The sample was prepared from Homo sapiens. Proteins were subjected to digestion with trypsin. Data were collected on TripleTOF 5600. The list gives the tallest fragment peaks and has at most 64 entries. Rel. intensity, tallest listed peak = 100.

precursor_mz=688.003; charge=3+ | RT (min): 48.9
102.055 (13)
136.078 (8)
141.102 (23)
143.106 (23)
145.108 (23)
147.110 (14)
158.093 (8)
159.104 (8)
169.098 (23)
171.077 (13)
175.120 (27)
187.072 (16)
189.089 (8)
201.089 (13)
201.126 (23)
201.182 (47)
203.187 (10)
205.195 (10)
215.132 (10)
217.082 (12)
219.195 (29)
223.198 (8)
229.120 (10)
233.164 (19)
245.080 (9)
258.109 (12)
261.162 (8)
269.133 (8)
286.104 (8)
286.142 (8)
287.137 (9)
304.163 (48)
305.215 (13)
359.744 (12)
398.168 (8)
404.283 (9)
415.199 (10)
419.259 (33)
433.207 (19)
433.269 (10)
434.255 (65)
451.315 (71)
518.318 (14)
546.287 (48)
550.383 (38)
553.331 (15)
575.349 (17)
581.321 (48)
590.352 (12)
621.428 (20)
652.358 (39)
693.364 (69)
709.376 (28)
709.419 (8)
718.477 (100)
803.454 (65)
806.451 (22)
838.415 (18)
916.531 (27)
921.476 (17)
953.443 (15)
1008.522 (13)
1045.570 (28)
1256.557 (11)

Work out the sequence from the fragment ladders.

For the precursor at m/z 688.003 in charge state 3+, the neutral mass is 2060.987 Da.

y series | from C-terminus | start H2O + H+ (19.018):
y1 175.120: +156.102 = R
y2 304.163: +129.043 = E
y3 433.207: +129.044 = E
y4 546.287: +113.080 = L/I
y5 693.364: +147.077 = F
y6 806.451: +113.087 = L/I
y7 921.476: +115.025 = D
Interval from the last y ion to the full peptide (MH+): 1140.52 = a gap that this step does not resolve

b ions, from the N-terminus, starting at a proton (1.007):
b1 434.255: +433.248 = E with the terminal +304.21
b2 581.321: +147.066 = F
b3 652.358: +71.037 = A
b4 709.376: +57.018 = G
b5 838.415: +129.039 = E
b6 953.443: +115.028 = D
b ion 1256.557: +303.114 = a gap that this step does not resolve

From b 953.443, y 921.476 and the neutral mass: 188.08 = a mass that would fit S + T

Reading, N- to C-terminus: [+304.2054]-EFAGED[gap 188.08]DLFLEER (unresolved stretches are given as masses). Mass does not tell L from I, so L stands for either.

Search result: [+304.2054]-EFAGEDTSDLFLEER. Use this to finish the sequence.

TS weighs 188.080, for the gap of 188.08.
The whole peptide comes to 2060.985 Da, against 2060.987 measured.

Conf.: 0.99
Annotation: immonium E (102.055) | y1-NH3 (158.093) | y1 (175.120) | internal AGE (258.109) | y2-NH3 (287.137) | y2 (304.163) | cleaved tag (305.215) | y3-H2O (415.199) | y3 (433.207) | b1 (434.255) | y4 (546.287) | a2 (553.331) | b2 (581.321) | b3 (652.358) | y5 (693.364) | b4 (709.376) | y6 (806.451) | b5 (838.415) | y7 (921.476) | b6 (953.443) | b9 (1256.557)